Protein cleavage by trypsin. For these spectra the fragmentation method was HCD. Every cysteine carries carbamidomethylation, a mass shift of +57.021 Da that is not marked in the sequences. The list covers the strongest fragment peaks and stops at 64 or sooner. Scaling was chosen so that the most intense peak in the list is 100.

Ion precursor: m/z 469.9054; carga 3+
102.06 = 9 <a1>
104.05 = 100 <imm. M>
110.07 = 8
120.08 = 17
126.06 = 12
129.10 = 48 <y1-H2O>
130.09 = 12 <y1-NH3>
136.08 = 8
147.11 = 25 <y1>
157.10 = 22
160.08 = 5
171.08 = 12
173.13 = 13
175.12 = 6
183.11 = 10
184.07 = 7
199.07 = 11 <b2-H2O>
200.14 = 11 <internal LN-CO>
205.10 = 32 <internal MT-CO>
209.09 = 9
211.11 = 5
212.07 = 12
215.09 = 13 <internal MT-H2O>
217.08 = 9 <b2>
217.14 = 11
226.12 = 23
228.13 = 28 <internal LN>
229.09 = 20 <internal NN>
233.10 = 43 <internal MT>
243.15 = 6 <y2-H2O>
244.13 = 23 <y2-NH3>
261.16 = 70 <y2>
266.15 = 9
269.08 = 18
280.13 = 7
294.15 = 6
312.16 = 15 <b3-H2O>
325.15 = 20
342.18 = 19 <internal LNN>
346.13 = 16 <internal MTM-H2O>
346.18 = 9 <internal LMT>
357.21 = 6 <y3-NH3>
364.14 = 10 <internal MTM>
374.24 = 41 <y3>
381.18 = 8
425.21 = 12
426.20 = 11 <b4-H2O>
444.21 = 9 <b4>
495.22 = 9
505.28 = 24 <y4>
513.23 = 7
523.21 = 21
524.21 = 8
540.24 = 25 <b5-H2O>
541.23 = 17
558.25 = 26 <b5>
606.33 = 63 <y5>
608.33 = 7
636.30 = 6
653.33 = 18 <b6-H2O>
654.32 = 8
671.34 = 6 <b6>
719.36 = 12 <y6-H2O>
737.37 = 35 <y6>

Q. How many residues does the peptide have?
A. Number of residues: 12.

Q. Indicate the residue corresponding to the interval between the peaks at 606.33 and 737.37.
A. The gap equals 131.04 and corresponds to methionine (M), which has a residue mass of 131.04.

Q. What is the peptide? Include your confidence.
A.
1. ESLNNLMTMLNK (confident, 99%)